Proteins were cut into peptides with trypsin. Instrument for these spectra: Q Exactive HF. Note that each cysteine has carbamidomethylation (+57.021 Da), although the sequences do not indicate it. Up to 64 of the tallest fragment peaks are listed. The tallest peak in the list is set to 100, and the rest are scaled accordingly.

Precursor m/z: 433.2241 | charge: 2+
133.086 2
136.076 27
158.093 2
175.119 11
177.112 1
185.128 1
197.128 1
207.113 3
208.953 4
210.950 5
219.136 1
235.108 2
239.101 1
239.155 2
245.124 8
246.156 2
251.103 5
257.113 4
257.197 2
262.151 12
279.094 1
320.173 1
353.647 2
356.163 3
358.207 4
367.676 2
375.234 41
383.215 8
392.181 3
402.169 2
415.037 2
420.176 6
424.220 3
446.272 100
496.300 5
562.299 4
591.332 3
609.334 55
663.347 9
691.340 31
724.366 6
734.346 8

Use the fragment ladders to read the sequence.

The precursor's neutral mass is 864.434 Da, given m/z 433.2241 and charge 2+.

Start at 19.018 (water plus a proton) and follow the y series from the C-terminus:
y1 175.119: +156.101 = R
y2 262.151: +87.032 = S
y3 375.234: +113.083 = L/I
y4 446.272: +71.038 = A
y5 609.334: +163.062 = Y
y6 724.366: +115.032 = D
Taking the last y ion from MH+ leaves 141.07 = L/I with the terminal +27.99

From the N-terminus, the b series, with one proton (1.007) as its origin:
b2 257.113: +256.106 = a gap consistent with Q + Q
b3 420.176: +163.063 = Y

For the matched peptide, [+27.9949]-LDYALSR, the calculated mass is 864.434 Da. Caveat: nothing in these steps tells L from I.

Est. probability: 90%
Interpreted peaks:
immonium Y 136.076
y1-NH3 158.093
y1 175.119
internal AL 185.128
internal YA-CO 207.113
internal YA 235.108
b2-H2O 239.101
y2-NH3 245.124
b2 257.113
y2 262.151
y3-NH3 358.207
y3 375.234
a3 392.181
b3-H2O 402.169
b3 420.176
parent-H2O++ 424.220
y4 446.272
y5 609.334
y6 724.366